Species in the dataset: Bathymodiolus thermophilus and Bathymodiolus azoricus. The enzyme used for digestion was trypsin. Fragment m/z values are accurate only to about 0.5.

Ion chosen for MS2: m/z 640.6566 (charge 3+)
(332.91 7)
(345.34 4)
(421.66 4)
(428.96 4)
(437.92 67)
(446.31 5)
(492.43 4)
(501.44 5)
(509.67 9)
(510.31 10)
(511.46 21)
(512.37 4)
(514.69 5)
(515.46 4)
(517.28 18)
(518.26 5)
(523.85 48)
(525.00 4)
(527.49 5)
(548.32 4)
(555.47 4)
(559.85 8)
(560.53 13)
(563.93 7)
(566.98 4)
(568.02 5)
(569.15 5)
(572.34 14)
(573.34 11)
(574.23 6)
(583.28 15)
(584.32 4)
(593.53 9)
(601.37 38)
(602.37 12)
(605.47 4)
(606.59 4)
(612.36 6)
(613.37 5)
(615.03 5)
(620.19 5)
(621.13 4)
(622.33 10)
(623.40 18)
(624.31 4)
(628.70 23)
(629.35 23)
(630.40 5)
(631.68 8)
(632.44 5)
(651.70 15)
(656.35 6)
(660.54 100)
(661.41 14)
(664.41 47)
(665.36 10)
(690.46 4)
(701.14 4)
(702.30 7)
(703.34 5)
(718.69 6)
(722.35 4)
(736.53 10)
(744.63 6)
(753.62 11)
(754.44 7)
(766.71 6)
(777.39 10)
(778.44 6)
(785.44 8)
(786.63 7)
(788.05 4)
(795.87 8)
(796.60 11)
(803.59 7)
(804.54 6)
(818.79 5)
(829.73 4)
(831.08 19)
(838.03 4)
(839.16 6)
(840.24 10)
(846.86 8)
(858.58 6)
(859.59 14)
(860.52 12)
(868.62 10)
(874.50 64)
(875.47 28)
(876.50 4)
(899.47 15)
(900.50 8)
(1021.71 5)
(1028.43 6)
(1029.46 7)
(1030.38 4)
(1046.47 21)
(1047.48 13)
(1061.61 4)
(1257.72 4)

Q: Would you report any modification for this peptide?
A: Modifications to report: none.

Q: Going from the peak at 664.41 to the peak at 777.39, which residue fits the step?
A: The spacing comes out at 112.98. That corresponds to leucine or isoleucine (L/I), residue mass 113.08.

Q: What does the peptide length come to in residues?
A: Number of residues: 17.

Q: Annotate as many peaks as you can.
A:
345.34 → y3
517.28 → y5
664.41 → y6
777.39 → y7
874.50 → y8
437.92 → y8^2
511.46 → y9^2
660.54 → y12^2
753.62 → y13^2
868.62 → y15^2
601.37 → b5
785.44 → b7
899.47 → b8
1046.47 → b9
523.85 → b9^2
572.34 → b10^2
859.59 → y15-H2O^2
583.28 → b5-H2O
518.26 → y5+i
584.32 → b5-H2O+i
602.37 → b5+i
665.36 → y6+i
778.44 → y7+i
875.47 → y8+i
900.50 → b8+i
1047.48 → b9+i

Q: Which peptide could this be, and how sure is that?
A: LAETWPSNFPIFGDTPK 99%